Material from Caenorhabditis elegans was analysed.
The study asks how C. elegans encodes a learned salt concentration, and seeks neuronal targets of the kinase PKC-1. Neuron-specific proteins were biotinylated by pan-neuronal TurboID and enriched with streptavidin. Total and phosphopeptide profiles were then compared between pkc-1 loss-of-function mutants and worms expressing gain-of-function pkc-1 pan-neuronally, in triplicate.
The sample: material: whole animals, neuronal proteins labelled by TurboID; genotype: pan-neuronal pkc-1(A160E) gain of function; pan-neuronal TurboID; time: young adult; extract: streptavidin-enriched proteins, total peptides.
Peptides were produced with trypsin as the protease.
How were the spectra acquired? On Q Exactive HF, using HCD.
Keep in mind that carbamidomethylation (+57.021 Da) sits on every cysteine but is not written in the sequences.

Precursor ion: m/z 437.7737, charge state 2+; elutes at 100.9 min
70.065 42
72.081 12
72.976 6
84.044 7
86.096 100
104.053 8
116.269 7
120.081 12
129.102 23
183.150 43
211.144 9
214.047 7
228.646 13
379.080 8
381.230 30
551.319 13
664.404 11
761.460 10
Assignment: IPIGIFSK
Confidence: 90%
Elemental formula: C43H71N9O10
Precursor error: +0.5 ppm
Protein match: Leucine-rich repeat protein soc-2 (soc-2, Q22875)
Location: 343-350
Measured neutral mass: 873.533 Da
Order not shown by the fragments: G4-K8
Matched peaks:
70.065 42 Imm-P
72.081 12 none
72.976 6 none
84.044 7 none
86.096 100 Imm-L/I
104.053 8 none
116.269 7 none
120.081 12 Imm-F
129.102 23 y1-H2O
183.150 43 a2
211.144 9 b2
214.047 7 none
228.646 13 none
379.080 8 none
381.230 30 y7++
551.319 13 y5
664.404 11 y6
761.460 10 y7